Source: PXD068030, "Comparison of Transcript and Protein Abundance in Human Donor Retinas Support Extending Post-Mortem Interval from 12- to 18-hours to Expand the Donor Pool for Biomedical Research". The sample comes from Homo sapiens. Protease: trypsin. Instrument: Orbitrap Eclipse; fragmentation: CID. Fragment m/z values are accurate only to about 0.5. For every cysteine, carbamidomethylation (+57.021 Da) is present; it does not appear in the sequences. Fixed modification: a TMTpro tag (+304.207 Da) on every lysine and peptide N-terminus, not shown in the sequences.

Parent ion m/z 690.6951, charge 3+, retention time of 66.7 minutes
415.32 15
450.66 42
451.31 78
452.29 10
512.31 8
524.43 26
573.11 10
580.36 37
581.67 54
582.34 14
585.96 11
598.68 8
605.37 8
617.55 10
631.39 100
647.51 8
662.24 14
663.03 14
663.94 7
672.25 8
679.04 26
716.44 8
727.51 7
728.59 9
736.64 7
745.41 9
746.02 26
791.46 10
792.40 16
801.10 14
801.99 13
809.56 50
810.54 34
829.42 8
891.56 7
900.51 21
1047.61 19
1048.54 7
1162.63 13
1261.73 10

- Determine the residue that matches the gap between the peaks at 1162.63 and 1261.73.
  It works out to 99.10, which fits valine (V) (residue mass 99.07).

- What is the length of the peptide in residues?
  12 residues in total.

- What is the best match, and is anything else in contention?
  TYM[Oxidation]LAFDVNDEK
How sure: firm

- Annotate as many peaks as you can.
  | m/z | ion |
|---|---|
| 415.32 | b4++ |
| 451.31 | y1+ |
| 452.29 | y1+ iso1 |
| 512.31 | y6++ |
| 524.43 | b6++ |
| 573.11 | b7-H2O++ |
| 580.36 | y2+ |
| 581.67 | b7++ |
| 585.96 | y7++ |
| 631.39 | b8++ |
| 716.44 | b3+ |
| 746.02 | b10++ |
| 791.46 | y4-H2O+ |
| 792.40 | y4-NH3+ |
| 809.56 | y4+ |
| 829.42 | b4+ |
| 891.56 | y5-NH3+ |
| 900.51 | b5+ |
| 1047.61 | b6+ |
| 1048.54 | b6+ iso1 |
| 1162.63 | b7+ |
| 1261.73 | b8+ |

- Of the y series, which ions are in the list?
  y1, y2, y4, y6 and y7.

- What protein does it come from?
  Alpha-1-acid glycoprotein 1 (ORM1, P02763), residues 127 to 138.

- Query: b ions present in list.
  b3, b4, b5, b6, b7, b8 and b10.

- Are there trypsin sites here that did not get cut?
  Zero missed sites.